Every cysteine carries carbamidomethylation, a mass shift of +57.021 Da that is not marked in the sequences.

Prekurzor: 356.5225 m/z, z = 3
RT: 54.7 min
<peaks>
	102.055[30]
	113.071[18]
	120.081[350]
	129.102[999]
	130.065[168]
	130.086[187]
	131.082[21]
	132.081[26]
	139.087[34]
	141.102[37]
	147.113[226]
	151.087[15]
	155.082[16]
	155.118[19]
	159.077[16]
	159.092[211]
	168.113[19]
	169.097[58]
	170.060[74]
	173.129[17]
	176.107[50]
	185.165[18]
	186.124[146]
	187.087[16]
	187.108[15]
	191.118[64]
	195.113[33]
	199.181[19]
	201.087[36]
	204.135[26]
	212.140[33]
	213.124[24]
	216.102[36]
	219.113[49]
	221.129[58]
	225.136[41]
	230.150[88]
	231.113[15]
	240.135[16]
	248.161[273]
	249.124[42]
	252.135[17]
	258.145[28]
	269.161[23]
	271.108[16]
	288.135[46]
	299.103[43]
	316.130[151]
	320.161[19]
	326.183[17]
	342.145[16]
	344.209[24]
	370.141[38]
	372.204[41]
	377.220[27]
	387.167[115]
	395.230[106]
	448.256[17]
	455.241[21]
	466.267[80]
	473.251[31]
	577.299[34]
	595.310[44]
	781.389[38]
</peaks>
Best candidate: TGKWEAFTK
Probability: 0.99
Precursor error: +0.9 ppm | Intensity explained: 65% | Protein: Uncharacterized protein (HMPREF0397_0082, D5RA47) | Residues: 149-157 | Taxon: Fusobacterium nucleatum | Measured neutral mass: 1066.546 Da | Residues the ladder does not order: T1-G2
Labelled peaks: 102.055 = Imm-E, 120.081 = Imm-F, 129.102 = y1-H2O+, 130.086 = y1-NH3+, 131.082 = a2+, 147.113 = y1+, 159.077 = b2+, 159.092 = Imm-W, 230.150 = y2-H2O+, 248.161 = y2+, 269.161 = b3-H2O+, 320.161 = int. AFT, 372.204 = int. GKW, 377.220 = y3-H2O+, 387.167 = int. WEA, 395.230 = y3+, 448.256 = y4-H2O+, 455.241 = y7++, 466.267 = y4+, 473.251 = b4+, 577.299 = y5-H2O+, 595.310 = y5+, 781.389 = y6+

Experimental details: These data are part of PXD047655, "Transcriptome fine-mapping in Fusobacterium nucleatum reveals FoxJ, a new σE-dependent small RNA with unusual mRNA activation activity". Organism(s): Fusobacterium nucleatum subsp. nucleatum ATCC 23726. Protein cleavage by trypsin. Fragmentation was carried out by HCD, with Orbitrap Fusion as the instrument.